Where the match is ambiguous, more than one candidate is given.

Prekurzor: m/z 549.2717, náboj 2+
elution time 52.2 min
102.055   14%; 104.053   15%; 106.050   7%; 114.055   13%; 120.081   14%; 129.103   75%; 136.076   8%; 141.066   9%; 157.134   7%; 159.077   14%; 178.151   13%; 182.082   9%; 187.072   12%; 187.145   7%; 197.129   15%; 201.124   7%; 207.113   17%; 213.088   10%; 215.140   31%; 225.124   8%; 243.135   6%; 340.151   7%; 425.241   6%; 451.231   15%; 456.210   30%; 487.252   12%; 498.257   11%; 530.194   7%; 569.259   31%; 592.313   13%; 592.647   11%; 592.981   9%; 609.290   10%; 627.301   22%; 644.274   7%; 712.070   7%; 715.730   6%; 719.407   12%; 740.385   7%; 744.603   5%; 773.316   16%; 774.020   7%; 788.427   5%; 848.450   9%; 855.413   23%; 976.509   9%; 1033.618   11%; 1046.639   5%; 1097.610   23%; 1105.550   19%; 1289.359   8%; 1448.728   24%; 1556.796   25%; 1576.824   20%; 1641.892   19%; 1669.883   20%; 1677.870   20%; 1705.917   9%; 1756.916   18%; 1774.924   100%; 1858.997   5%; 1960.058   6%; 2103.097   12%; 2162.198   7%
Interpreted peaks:
  182.082 y1+ +Y
  498.257 y4+ +TSK
  627.301 y5+ +E
  740.385 y6+ +I
  855.413 y7+ +D
  243.135 b2+ +EL
  609.290 y5-H2O+
  225.124 b2-H2O+
  340.151 b3-H2O+
  102.055 a1+
  215.140 a2+
  136.076 immonium Y
Plausible peptides:
- ELDIETSKY | very strong
Intensity explained: 16%
Bonds covered: 5 of 8
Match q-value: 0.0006
Source protein: Probable JmjC domain-containing histone demethylation protein 2C (JMJD1C, Q15652)
Position in protein: 1796-1804
Neutral mass: 1096.529 Da
Order taken from the database: E1-L2, T6-K8

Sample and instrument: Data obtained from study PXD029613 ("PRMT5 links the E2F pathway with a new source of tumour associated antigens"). The sample was obtained from Homo sapiens. The sample: strain: HCT116; material: colon cancer cells. Digestion enzyme: none used. Source instrument: Orbitrap Fusion Lumos.